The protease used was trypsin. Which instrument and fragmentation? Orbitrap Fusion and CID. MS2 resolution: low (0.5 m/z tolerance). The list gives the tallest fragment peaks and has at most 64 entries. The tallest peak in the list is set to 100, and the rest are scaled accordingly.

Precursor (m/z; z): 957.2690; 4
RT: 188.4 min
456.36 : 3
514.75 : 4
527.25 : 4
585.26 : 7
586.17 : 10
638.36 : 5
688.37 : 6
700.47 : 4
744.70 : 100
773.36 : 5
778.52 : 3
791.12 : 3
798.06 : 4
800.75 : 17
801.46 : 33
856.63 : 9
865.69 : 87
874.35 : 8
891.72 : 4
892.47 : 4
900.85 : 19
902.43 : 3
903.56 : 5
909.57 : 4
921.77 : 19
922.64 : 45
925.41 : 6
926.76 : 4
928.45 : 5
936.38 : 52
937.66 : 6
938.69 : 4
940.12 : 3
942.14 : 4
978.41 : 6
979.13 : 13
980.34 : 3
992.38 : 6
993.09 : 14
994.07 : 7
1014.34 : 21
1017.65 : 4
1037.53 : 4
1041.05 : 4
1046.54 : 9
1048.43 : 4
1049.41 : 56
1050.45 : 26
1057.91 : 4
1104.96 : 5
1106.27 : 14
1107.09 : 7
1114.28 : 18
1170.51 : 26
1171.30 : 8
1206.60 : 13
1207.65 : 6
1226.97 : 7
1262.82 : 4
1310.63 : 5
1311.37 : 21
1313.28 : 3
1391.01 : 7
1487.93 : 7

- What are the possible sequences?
  [TMT6plex]-LIAMDDGTC[Carbamidomethyl]PALQLAALLELPDFAK[TMT6plex]DPEALR 99%

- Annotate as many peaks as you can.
  b2 (456.36), b3 (527.25), y5 (585.26), y6 (700.47), y11^2 or b12^2 (744.70), b5 (773.36), y13^2 (865.69), y22^3 (874.35), b15^2 (900.85), y23-H2O^3 or y14^2 (921.77), b16^2 (936.38), y16^2 (1014.34), b8 (1046.54), b18^2 or y17^2 (1049.41), y18^2 (1106.27), y19^2 or b20^2 (1170.51), b9 (1206.60), b9 iso1 (1207.65), y20^2 (1226.97)